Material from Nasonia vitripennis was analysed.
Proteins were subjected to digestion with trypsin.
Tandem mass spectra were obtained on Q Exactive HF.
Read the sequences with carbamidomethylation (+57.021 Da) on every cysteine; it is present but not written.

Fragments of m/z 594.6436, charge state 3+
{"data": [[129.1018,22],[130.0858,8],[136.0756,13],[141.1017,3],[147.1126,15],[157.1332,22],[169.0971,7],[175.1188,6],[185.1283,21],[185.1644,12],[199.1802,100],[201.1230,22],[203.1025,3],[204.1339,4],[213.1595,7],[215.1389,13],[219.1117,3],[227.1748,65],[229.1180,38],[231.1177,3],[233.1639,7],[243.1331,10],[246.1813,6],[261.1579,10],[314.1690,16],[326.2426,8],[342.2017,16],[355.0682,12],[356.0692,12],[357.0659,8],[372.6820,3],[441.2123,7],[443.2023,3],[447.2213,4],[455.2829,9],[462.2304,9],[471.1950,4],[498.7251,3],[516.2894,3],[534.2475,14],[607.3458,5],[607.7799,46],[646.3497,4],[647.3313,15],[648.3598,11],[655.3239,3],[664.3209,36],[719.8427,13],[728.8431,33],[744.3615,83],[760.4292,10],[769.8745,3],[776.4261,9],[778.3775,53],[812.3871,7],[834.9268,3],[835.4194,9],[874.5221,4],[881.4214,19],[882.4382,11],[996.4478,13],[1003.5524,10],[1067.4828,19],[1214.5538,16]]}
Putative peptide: LLVEIFADHPGQSGGGGK (confident, 99%)
Modifications: none; Elemental formula: C79H124N22O25; Precursor mass error: -1.0 ppm; Explained intensity: 75%; Residues the ladder does not order: P10-Q12, S13-G15
Assigned peaks: 147.11 -> y1 +K; 204.13 -> y2 +G; 261.16 -> y3 +G; 462.23 -> y6 +SGG; 744.36 -> y9 +PGQ; 372.68 -> y9 2+; 881.42 -> y10 +H; 441.21 -> y10 2+; 996.45 -> y11 +D; 498.73 -> y11 2+; 1067.48 -> y12 +A; 534.25 -> y12 2+; 1214.55 -> y13 +F; 607.78 -> y13 2+; 664.32 -> y14 2+ +I; 728.84 -> y15 2+ +E; 778.38 -> y16 2+ +V; 834.93 -> y17 2+ +L; 227.17 -> b2 +LL; 326.24 -> b3 +V; 455.28 -> b4 +E; 129.10 -> y1-H2O; 130.09 -> y1-NH3; 719.84 -> y15-H2O 2+; 199.18 -> a2; 185.16 -> int. LV-CO; 201.12 -> int. VE-CO; 213.16 -> int. LV; 215.14 -> int. EI-CO; 219.11 -> int. FA; 229.12 -> int. VE; 243.13 -> int. EI; 342.20 -> int. LVE; 447.22 -> int. IFAD; 471.20 -> int. FADH